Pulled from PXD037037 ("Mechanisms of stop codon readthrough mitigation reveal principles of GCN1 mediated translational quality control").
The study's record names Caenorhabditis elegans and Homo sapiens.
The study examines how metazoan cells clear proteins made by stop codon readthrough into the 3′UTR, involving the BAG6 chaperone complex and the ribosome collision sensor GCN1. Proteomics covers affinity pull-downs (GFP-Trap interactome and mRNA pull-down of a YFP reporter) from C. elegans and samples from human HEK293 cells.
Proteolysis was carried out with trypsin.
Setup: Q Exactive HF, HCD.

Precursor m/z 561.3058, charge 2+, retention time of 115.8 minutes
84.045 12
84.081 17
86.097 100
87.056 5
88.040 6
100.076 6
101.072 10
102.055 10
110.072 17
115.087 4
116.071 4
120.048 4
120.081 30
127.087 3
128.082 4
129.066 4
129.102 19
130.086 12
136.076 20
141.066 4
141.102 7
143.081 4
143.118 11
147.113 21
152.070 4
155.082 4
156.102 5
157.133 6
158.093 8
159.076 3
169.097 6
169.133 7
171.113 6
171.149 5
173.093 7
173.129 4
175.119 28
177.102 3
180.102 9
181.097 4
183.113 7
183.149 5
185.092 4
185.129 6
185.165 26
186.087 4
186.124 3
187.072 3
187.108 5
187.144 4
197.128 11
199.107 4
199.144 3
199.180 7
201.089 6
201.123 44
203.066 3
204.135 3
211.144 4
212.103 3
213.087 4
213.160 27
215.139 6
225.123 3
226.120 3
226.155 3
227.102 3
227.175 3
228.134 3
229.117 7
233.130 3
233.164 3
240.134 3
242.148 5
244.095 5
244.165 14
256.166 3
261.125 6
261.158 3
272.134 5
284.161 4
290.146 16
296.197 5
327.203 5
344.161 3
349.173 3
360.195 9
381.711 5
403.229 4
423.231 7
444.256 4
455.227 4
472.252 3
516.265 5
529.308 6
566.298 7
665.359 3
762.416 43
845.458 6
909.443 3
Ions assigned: y(1) +R 175.12, y(2) +N(+0.98) 290.15, y(3) +L 403.23, y(4) +Y 566.30, y(5) +V 665.36, y(6) +P 762.42, y(6)²⁺ 381.71, y(7) +M(+15.99) 909.44, y(7)²⁺ 455.23, b(2) +VL 213.16, b(3) +M(+15.99) 360.20, y(1)-NH3 158.09, y(2)-H2O 272.13, y(7)-CH4SO²⁺ 423.23, b(3)-CH4SO 296.20, a(2) 185.17, prec-CH4SO²⁺ 529.31, M(+15.99)PV internal 344.16, L/I immonium 86.10, Y immonium 136.08
Possible identities:
- VLM(+15.99)PVYLN(+0.98)R (prob. 99%)
Modifications: oxidation on M3 and deamidation on N8
Monoisotopic mass: 1120.5951 Da
Intensity explained: 38%
Backbone bonds with an ion: 7 of 8
Precursor neutral mass: 1120.597 Da